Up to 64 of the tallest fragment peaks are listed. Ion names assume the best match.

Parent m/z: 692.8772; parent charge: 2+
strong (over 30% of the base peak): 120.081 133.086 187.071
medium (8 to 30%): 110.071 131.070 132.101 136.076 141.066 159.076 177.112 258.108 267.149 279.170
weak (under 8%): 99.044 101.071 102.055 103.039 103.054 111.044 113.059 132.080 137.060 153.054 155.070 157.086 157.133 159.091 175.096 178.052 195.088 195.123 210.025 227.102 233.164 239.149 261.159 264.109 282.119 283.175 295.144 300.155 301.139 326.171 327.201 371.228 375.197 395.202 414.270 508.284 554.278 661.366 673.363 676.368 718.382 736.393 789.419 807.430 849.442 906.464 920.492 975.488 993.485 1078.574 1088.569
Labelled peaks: 132.101: y1 +L; 279.170: y2 +F; 673.363: y6; 187.071: b2 +GE; 258.108: b3 +A; 849.442: b8; 906.464: b9 +G; 261.159: y2-H2O; 975.488: b10-H2O; 1088.569: b11-H2O; 159.076: a2; 195.088: int HG; 264.109: int HGS-H2O; 282.119: int HGS; 300.155: int ALD; 395.202: int LHGS; 102.055: imm E; 110.071: imm H; 120.081: imm F
Sequence: GEALDLLHGSLFL (0.99)
Share of listed intensity explained: 46% | Bonds covered: 7 of 12 | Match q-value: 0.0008 | Protein: L-lactate dehydrogenase C chain (Ldhc, P00342) | Position in protein: 60-72 | Organism: Mus musculus | Neutral mass: 1383.740 Da | Residues whose order the peaks leave open: G1-E2, L4-L7, S10-L11

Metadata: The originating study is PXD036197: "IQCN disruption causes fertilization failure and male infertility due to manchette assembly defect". Sample species: Mus musculus. Sample conditions: strain: C57BL/6J; material: testis; time: 8 weeks of age; extract: calmodulin immunoprecipitation eluate. The sample was digested using trypsin. Data were collected on Q Exactive HF. Where isotope peaks gave a fragment's charge, it was converted to its singly charged m/z.